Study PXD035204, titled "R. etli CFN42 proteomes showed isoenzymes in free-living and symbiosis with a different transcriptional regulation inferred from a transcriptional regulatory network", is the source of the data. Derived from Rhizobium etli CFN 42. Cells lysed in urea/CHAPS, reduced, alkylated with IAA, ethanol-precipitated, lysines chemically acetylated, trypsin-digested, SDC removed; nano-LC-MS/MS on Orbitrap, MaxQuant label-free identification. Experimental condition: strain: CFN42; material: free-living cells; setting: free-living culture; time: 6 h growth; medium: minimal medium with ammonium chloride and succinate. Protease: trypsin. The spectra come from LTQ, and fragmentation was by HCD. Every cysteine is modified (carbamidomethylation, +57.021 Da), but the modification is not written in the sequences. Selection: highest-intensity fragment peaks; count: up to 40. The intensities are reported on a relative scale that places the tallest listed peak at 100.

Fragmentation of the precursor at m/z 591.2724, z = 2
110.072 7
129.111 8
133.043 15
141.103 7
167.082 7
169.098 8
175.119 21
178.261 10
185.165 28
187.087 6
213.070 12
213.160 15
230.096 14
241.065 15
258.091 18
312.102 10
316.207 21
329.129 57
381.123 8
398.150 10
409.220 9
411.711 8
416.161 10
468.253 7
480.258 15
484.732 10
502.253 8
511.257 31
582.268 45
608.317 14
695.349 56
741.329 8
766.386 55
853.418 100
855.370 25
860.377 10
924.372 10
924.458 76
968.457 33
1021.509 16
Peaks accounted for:
175.119 y1
409.220 y3
480.258 y4
608.317 y5
695.349 y6
766.386 y7
853.418 y8
924.458 y9
1021.509 y10
511.257 y10++
258.091 b2
329.129 b3
416.161 b4
502.253 y10-H2O++
398.150 b4-H2O
133.043 a1
230.096 a2
582.268 precursor-H2O++
141.103 int PA-CO
169.098 int PA
Best candidate: CPASASQASFR, 99%
Theoretical neutral mass: 1180.5295 Da
Bond coverage: 9 of 10
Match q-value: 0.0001
Protein: Probable transcriptional regulator (Activator) protein, CRP family (RHE_PF00499, Q2JYE8)
Order not shown by the fragments: S9-F10